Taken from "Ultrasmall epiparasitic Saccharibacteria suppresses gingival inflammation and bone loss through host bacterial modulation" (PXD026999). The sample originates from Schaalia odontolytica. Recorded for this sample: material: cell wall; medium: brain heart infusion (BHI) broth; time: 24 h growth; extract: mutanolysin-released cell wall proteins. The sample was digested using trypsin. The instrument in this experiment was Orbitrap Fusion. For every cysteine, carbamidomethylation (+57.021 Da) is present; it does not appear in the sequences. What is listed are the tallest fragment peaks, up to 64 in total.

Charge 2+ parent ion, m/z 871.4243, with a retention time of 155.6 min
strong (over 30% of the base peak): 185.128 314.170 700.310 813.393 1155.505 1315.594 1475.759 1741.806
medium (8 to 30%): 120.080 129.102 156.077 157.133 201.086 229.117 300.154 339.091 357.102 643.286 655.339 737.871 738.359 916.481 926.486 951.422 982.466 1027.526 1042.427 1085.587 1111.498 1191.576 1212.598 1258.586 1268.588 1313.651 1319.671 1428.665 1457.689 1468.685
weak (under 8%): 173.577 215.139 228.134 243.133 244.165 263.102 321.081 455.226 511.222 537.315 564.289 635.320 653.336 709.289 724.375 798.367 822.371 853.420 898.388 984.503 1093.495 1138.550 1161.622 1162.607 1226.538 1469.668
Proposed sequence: LAELGFEEEAGGHGAIAA, 0.99
PTMs: none
Monoisotopic mass: 1740.8319 Da
Bond coverage: 10 of 17
Source protein: L-fucose isomerase (fucI, A0A0V8S0E9)
Organism: Schaalia odontolytica
Observed mass: 1740.834 Da
Peptide ends: one end was not made by the enzyme
Residues whose order the peaks leave open: L1-A2, G11-A15, I16-A18
Peak identities:
120.080: imm F
157.133: a2
185.128: b2
300.154: int ELG
314.170: b3
653.336: y8
724.375: y9
853.420: y10
982.466: y11
1093.495: y12-18
1111.498: y12
1258.586: y13
1315.594: y14
1428.665: y15
1468.685: b15